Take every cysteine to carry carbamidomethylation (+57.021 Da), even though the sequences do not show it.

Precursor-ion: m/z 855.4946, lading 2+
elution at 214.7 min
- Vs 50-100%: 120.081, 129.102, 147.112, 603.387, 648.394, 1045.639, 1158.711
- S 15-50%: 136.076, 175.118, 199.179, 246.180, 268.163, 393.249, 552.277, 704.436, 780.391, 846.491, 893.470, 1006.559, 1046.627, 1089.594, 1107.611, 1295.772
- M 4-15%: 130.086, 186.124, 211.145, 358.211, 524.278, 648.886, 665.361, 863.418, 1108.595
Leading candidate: ATLEHLDLLTPLFVK [tentative, 50%]; or ATLEHLDLITPLFVK [tentative, 50%]
Observed mass: 1708.975 Da
Peak identities for the leading candidate: imm. F (120.081), y1-18 (129.102), y1-17 (130.086), y1 (147.112), int(PL) (211.145), y2 (246.180), b3-18 (268.163), int(PLF) (358.211), y3 (393.249), b5 (552.277), y5 (603.387), y11(2+) (648.394), b6 (665.361), y6 (704.436), b7 (780.391), parent-18(2+) (846.491), b8 (893.470), b9 (1006.559), y9 (1045.639), b10-18 (1089.594), b10 (1107.611), y10 (1158.711), y11 (1295.772)

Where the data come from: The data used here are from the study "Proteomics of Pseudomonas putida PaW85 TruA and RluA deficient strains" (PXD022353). Source organism: Pseudomonas putida KT2440. Sample details: strain: PaW85 (KT2440 isogenic); material: whole cells; genotype: wild type; medium: M9 glucose + casamino acids; time: mid-log phase. Proteins were digested with trypsin. The instrument in this experiment was LTQ Orbitrap XL.